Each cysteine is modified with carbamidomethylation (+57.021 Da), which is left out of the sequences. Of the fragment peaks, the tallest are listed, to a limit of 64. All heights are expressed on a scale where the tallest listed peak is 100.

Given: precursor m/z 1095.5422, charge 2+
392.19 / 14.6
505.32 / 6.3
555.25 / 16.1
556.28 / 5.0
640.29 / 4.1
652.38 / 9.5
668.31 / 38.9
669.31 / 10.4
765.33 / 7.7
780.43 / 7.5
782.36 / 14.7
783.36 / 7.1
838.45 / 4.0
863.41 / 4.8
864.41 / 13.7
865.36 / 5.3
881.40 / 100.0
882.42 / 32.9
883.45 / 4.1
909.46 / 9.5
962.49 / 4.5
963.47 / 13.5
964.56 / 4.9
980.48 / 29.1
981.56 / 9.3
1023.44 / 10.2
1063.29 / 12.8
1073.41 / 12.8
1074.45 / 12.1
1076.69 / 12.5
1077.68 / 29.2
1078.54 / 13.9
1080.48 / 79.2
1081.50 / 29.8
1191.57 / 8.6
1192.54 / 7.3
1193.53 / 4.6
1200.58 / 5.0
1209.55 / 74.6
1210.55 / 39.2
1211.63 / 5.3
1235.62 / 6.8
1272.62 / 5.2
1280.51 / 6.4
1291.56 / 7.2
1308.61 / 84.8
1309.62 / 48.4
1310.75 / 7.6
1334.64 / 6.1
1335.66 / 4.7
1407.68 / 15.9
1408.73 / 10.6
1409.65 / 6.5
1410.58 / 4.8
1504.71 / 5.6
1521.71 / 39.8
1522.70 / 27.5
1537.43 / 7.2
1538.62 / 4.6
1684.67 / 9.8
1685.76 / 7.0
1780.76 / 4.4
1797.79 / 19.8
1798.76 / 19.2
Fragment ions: 555.25 is y4; 668.31 is y5 +L; 783.36 is y6 +D; 882.42 is y7 +V; 640.29 is b5; 864.41 is b7 +E[Dehydrated]L; 1308.61 is b11; 1407.68 is b12 +V; 765.33 is y6-18; 962.49 is b8-17; 1291.56 is b11-17; 1504.71 is b13-18; 556.28 is y4 isotope; 669.31 is y5 isotope; 883.45 is y7 isotope; 1309.62 is b11 isotope; 1408.73 is b12 isotope
Best hit: NRLQQE[Dehydrated]LDDLTVDLDHQR (confidence 0.25)
Observed mass: 2189.070 Da

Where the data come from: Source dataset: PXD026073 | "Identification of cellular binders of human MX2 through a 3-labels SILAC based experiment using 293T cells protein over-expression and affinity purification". The analysed material came from Homo sapiens. Conditions of this sample: strain: 293T; material: cell lysate; extract: streptavidin affinity purification. Digestion: trypsin. These spectra were measured on LTQ Orbitrap Velos. Expect fragment mass errors of up to 0.5 m/z.